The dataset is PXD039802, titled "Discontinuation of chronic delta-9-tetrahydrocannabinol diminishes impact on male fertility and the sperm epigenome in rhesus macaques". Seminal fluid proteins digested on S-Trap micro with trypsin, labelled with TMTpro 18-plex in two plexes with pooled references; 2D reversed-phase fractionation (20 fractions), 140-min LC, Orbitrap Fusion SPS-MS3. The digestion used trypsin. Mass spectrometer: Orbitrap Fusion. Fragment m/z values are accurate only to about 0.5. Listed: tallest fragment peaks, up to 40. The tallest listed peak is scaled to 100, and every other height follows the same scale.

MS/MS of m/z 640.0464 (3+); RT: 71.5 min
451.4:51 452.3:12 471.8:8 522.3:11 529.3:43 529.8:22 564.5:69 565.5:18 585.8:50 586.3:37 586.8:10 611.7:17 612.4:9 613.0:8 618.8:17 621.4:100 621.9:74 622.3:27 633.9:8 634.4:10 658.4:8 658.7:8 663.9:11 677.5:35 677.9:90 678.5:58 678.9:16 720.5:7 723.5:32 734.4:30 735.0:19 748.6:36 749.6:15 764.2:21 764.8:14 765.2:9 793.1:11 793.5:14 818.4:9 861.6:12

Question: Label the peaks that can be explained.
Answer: 451.4 is y(1) +K[TMTpro] | 564.5 is y(2) +I | 677.5 is y(3) +L | 748.6 is y(4) +A | 861.6 is y(5) +I | 634.4 is b(3) +[TMTpro]-ISE | 471.8 is b(6) 2+ +GNH | 529.3 is b(7) 2+ +D | 585.8 is b(8) 2+ +I | 621.4 is b(9) 2+ +A | 677.9 is b(10) 2+ +L | 734.4 is b(11) 2+ +I | 633.9 is y(9)-H2O 2+ | 612.4 is b(9)-H2O 2+ | 452.3 is y(1) isotope | 565.5 is y(2) isotope | 749.6 is y(4) isotope

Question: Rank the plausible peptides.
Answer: [TMTpro]-ISEGNHDIALIK[TMTpro] (0.99)

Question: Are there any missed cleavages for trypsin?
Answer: Zero missed sites.

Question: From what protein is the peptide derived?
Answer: Plasma kallikrein (KLKB1, A0A1D5Q7U7), residues 477 to 488; number of other genes with the same peptide: 1.